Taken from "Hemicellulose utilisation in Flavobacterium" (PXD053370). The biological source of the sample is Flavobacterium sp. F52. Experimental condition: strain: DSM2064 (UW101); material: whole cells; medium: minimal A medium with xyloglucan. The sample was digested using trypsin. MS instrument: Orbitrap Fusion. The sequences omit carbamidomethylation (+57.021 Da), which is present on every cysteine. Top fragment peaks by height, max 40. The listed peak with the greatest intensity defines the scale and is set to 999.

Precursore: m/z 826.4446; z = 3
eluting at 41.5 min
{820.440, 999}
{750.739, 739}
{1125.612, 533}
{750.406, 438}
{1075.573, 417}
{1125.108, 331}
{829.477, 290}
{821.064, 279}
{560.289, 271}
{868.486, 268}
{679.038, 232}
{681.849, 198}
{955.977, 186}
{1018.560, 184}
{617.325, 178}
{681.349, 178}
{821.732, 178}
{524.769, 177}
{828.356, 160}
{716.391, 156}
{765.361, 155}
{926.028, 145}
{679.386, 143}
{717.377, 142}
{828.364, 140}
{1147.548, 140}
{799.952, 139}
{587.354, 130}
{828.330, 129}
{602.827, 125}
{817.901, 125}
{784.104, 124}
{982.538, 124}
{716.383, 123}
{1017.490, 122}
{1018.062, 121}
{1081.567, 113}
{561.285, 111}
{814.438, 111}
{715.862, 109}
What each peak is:
y5: 587.354
y6 +E: 716.391
y7 +I: 829.477
y12^2: 679.386
y14^2 +QI: 799.952
y15^2 +H: 868.486
y17^2 +DI: 982.538
y18^2 +A: 1018.062
y19^2 +D: 1075.573
y20^2 +V: 1125.108
y20^3: 750.406
b11^2: 617.325
b12^2 +E: 681.849
precursor-H2O^3: 820.440
y20^3 iso1: 750.739
y18^2 iso1: 1018.560
y20^2 iso1: 1125.612
Proposed peptide: EVVDADIHQIIEASKIEGELIR, high, 99%
PTMs: none; Molecular formula: C108H181N29O37; Precursor error: -2.2 ppm; Backbone bonds with an ion: 12 of 21; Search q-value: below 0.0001